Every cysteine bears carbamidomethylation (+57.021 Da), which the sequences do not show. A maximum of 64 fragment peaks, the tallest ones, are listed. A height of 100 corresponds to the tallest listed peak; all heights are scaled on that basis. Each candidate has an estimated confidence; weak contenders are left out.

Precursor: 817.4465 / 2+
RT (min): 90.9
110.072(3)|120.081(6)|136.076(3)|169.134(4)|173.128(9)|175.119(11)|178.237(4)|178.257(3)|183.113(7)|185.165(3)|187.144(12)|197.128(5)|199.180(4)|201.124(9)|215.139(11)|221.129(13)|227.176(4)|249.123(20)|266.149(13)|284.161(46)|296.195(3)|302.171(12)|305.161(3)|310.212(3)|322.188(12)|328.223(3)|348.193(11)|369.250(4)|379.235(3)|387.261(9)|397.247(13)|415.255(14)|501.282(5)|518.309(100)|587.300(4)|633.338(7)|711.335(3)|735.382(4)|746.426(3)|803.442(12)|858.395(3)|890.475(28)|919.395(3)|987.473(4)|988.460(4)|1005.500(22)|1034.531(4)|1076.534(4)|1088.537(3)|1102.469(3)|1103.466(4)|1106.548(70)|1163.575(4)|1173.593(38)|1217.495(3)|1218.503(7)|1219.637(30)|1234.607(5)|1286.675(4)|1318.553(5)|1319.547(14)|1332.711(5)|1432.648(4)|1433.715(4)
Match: ISTLITDSGIDPVFR, probability 99%
Modifications: none
Molecular formula: C73H120N18O24
Calculated mass: 1632.8723 Da
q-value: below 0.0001
Measured neutral mass: 1632.878 Da
Peak labels: 120.081 -> F immonium; 169.134 -> internal PV-CO; 173.128 -> a2; 175.119 -> y1; 183.113 -> b2-H2O; 187.144 -> internal TL-CO; 197.128 -> internal PV; 199.180 -> internal LI-CO; 201.124 -> b2; 215.139 -> internal TL; 227.176 -> internal LI; 284.161 -> b3-H2O; 302.171 -> b3; 305.161 -> y2-NH3; 310.212 -> internal TLI-H2O; 322.188 -> y2; 328.223 -> internal TLI; 387.261 -> a4; 397.247 -> b4-H2O; 415.255 -> b4; 501.282 -> y4-NH3; 518.309 -> y4; 633.338 -> y5; 746.426 -> y6; 803.442 -> y7; 890.475 -> y8; 1005.500 -> y9; 1088.537 -> y10-H2O; 1106.548 -> y10; 1219.637 -> y11; 1332.711 -> y12

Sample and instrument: Sample from Moorella thermoacetica ATCC 39073. Experimental condition: strain: ATCC 39073. The peptides come from proteins digested with trypsin. Mass spectrometer Orbitrap Fusion Lumos, fragmentation HCD.